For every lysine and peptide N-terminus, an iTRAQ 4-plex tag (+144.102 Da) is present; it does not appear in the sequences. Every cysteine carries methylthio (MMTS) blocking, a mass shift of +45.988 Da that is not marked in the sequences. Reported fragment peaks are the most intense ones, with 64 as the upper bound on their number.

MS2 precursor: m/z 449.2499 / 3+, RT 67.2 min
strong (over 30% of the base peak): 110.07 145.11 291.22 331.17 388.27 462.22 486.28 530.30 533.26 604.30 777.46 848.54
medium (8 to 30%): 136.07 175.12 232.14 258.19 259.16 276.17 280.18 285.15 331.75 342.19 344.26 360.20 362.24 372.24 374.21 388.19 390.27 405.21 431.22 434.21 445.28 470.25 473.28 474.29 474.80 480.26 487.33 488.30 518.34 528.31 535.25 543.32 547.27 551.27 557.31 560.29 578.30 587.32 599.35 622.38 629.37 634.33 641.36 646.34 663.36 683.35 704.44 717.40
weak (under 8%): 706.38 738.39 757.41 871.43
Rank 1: SQLGVLAGAETR
Est. probability: 99%
Close rivals: nothing close
Calculated mass: 1344.7483 Da | Bond coverage: 10 of 11 | Protein match: DNA-directed RNA polymerase subunit alpha (rpoA, A0A2W1K6M9) | Residues: 222-233 | Species: Acidithiobacillus ferrooxidans | Neutral mass: 1344.728 Da
Labelled peaks:
533.26 → y5
530.30 → b4
604.30 → y6
360.20 → b2
175.12 → y1
276.17 → y2
473.28 → b3
232.14 → b1
342.19 → b2-H2O
629.37 → b5
388.19 → y3-NH3
405.21 → y3

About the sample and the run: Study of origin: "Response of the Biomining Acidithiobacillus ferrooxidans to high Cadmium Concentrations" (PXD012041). Sample from Acidithiobacillus ferrooxidans ATCC 53993. Experimental condition: strain: ATCC 53993; material: cells; itraq mix: control (114), adapted to 100 mM CdSO4 (115), 60 min shock in 75 mM CdSO4 (116). The enzyme used for digestion was trypsin. The mass spectrometer was TripleTOF 5600.